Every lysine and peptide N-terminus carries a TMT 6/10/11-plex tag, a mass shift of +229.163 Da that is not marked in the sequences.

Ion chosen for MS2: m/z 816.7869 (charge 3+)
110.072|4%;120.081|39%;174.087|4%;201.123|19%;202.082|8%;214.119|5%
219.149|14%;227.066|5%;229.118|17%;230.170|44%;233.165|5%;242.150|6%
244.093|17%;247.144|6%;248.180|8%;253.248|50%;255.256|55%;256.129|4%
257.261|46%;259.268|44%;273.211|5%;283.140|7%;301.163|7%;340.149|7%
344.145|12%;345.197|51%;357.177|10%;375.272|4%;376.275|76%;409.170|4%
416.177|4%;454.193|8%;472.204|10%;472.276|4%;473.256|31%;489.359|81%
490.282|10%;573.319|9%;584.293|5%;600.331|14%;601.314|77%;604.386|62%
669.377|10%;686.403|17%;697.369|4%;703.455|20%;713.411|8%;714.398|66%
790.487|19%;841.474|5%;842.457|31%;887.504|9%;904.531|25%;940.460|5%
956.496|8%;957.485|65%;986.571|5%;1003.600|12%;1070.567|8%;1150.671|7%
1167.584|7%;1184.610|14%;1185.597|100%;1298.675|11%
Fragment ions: 120.081 = imm(F) | 174.087 = NS-CO internal | 201.123 = DL-CO internal | 202.082 = NS internal | 214.119 = VN internal | 219.149 = FV-CO internal | 229.118 = DL internal | 230.170 = intact tag | 242.150 = QL internal | 244.093 = QD internal | 247.144 = FV internal | 344.145 = DLD internal | 345.197 = b1+ | 357.177 = LQD internal | 376.275 = y1+ | 416.177 = NSVD internal | 472.204 = QDLD internal | 473.256 = b2+ | 489.359 = y2+ | 573.319 = a3+ | 584.293 = b3-NH3+ | 601.314 = b3+ | 604.386 = y3+ | 686.403 = a4+ | 697.369 = b4-NH3+ | 703.455 = y4+ | 714.398 = b4+ | 790.487 = y5+ | 842.457 = b5+ | 887.504 = y6-NH3+ | 904.531 = y6+ | 940.460 = b6-NH3+ | 957.485 = b6+ | 986.571 = y7-NH3+ | 1003.600 = y7+ | 1070.567 = b7+ | 1150.671 = y8+ | 1167.584 = b8-H2O+ | 1185.597 = b8+ | 1298.675 = b9+
Peptide: N(deam)QQLQDLDLFVNSVDLK
Probability correct: 0.50
Alternative assignments: N(deam)QQLQDLDIFVNSVDIK (0.50)
The I/L forms fit the peaks equally well.
Precursor neutral mass: 2447.339 Da

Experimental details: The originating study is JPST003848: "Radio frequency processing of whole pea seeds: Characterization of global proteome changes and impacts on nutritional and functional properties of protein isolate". This one is from Lathyrus oleraceus subsp. oleraceus. Experimental condition: material: seed protein isolate. Proteins were cut into peptides with trypsin. The instrument in this experiment was Q Exactive.